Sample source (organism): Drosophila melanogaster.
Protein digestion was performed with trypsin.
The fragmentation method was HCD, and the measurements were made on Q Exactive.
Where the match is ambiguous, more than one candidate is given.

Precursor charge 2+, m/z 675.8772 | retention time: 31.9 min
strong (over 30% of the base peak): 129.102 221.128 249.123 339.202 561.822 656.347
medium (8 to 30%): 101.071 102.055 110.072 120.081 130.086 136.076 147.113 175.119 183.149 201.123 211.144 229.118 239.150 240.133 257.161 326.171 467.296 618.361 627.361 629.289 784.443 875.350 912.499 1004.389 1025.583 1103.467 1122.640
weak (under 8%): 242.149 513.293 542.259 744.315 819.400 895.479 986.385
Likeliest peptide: DLPIQKPGQAQR
Reliability: 0.99
Formula: C58H99N19O18
Precursor mass error: -1.3 ppm
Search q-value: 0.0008
Protein: Transcription factor (stwl, Q24156)
Protein's organism: Drosophila melanogaster
Neutral mass: 1349.740 Da
Stretches of unproven order: P7-Q11
Fragment matches:
175.119,y(1)+
656.347,y(6)+
784.443,y(7)+
912.499,y(8)+
1025.583,y(9)+
513.293,y(9)++
1122.640,y(10)+
561.822,y(10)++
618.361,y(11)++
229.118,b(2)+
326.171,b(3)+
895.479,y(8)-NH3+
339.202,b(6)-H2O++
201.123,a(2)+
183.149,int(LP-CO)
211.144,int(LP)
242.149,int(IQ)
257.161,int(QK)
467.296,int(PIQK)
101.071,Imm-Q